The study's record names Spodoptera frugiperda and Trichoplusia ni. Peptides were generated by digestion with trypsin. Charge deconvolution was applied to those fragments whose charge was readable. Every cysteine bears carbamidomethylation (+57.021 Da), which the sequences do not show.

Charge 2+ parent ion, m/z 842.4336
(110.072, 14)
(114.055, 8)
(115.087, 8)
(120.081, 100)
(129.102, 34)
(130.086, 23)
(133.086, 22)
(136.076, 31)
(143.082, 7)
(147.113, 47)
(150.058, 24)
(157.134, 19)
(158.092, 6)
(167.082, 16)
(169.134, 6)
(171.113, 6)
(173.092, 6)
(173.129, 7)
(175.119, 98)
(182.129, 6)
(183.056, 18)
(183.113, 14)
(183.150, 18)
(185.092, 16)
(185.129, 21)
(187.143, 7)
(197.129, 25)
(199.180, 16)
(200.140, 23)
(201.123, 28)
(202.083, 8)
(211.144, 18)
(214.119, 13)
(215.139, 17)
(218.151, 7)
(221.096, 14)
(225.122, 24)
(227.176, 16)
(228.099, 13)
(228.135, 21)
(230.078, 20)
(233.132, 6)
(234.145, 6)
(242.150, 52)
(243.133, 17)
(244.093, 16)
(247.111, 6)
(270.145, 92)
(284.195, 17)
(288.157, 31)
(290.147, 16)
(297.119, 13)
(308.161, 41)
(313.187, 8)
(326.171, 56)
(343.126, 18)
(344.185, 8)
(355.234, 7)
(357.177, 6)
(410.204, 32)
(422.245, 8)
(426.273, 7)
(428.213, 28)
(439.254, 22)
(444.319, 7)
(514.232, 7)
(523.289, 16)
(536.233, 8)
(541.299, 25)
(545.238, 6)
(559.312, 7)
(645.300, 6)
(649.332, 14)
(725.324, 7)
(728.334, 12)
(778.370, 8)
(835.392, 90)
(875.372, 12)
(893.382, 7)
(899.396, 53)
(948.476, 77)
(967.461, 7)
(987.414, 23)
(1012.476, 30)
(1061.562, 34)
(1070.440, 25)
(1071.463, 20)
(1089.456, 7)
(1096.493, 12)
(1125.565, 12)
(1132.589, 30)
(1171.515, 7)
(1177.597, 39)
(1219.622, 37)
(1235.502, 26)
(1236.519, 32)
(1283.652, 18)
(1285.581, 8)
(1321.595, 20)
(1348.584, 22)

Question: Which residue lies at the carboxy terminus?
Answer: R, arginine.

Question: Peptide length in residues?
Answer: It contains 15 residues.

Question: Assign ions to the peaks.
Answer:
175.12 → y1
290.15 → y2
899.40 → y7
1012.48 → y8
1125.57 → y9
288.16 → b3
559.31 → b6
158.09 → y1-NH3
649.33 → y5-CH4SO
835.39 → y7-CH4SO
1061.56 → y9-CH4SO
270.15 → b3-H2O
541.30 → b6-H2O
136.08 → Imm-Y

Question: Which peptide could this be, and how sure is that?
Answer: SSLLSAILGEM(ox)YLDR, probability 0.98